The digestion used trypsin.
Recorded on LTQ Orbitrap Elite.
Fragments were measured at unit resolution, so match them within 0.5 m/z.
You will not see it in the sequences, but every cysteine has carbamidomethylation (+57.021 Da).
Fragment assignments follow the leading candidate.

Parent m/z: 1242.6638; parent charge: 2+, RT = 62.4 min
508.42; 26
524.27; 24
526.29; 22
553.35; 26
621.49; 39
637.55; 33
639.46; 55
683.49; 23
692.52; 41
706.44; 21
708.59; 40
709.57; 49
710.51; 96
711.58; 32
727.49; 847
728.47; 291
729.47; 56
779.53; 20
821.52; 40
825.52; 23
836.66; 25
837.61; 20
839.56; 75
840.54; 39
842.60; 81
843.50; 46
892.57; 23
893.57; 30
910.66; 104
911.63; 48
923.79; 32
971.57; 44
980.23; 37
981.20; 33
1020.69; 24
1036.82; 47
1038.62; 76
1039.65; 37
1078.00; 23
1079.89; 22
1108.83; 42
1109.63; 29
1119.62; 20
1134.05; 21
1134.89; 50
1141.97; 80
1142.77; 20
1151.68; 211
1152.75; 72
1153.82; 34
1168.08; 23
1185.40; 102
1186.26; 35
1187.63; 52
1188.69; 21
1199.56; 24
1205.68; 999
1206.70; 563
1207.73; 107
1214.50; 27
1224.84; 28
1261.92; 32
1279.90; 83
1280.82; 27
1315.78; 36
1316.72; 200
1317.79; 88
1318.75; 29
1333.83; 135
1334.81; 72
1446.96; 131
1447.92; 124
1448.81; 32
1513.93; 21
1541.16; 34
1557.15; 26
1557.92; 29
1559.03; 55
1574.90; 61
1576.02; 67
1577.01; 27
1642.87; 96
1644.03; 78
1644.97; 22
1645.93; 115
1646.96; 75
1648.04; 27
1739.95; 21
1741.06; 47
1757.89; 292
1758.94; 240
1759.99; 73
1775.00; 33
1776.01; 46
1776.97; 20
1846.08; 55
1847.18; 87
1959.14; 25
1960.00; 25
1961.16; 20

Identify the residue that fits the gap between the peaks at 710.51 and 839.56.
The gap amounts to 129.05; the matching residue is glutamate (E) at residue mass 129.04.

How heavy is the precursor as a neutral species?
2483.313 Da, calculated as (m/z − 1.00728) × 2.

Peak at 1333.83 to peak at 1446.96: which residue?
The step is 113.13; leucine or isoleucine (L/I) has residue mass 113.08 and matches it.

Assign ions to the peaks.
727.49 -> y(7) | 842.60 -> y(8) +D | 971.57 -> y(9) +E | 1205.68 -> y(11) +PH | 1333.83 -> y(12) +Q | 1446.96 -> y(13) +L | 1574.90 -> y(14) +Q | 1645.93 -> y(15) +A | 1775.00 -> y(16) +E | 1846.08 -> y(17) +A | 1959.14 -> y(18) +L | 1141.97 -> y(21)(2+) +PLL | 1185.40 -> y(22)(2+) +S | 526.29 -> b(5) | 639.46 -> b(6) +L | 710.51 -> b(7) +A | 839.56 -> b(8) +E | 910.66 -> b(9) +A | 1038.62 -> b(10) +Q | 1151.68 -> b(11) +L | 1279.90 -> b(12) +Q | 1513.93 -> b(14) +PH | 1642.87 -> b(15) +E | 1757.89 -> b(16) +D | 709.57 -> y(7)-H2O | 825.52 -> y(8)-NH3 | 1187.63 -> y(11)-H2O | 1315.78 -> y(12)-H2O | 1316.72 -> y(12)-NH3 | 1557.92 -> y(14)-NH3 | 508.42 -> b(5)-H2O | 621.49 -> b(6)-H2O | 692.52 -> b(7)-H2O | 821.52 -> b(8)-H2O | 892.57 -> b(9)-H2O | 1020.69 -> b(10)-H2O | 1739.95 -> b(16)-H2O | 711.58 -> b(7)+i | 728.47 -> y(7)+i | 840.54 -> b(8)+i | 843.50 -> y(8)+i | 911.63 -> b(9)+i | 1039.65 -> b(10)+i | 1152.75 -> b(11)+i | 1206.70 -> y(11)+i | 1280.82 -> b(12)+i | 1317.79 -> y(12)-NH3+i | 1334.81 -> y(12)+i | 1447.92 -> y(13)+i | 1576.02 -> y(14)+i | 1644.03 -> b(15)+i | 1646.96 -> y(15)+i | 1758.94 -> b(16)+i | 1960.00 -> y(18)+i

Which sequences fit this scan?
DSPLLLAEAQLQPHEDPGTIALR, probability 0.90

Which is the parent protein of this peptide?
Treble clef zinc finger domain-containing protein (Tb07.10C21.240, Q582I9), residues 388 to 410.

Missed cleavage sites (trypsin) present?
None.

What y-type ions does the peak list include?
y7, y8, y9, y11, y12, y13, y14, y15, y16, y17, y18, y21 and y22.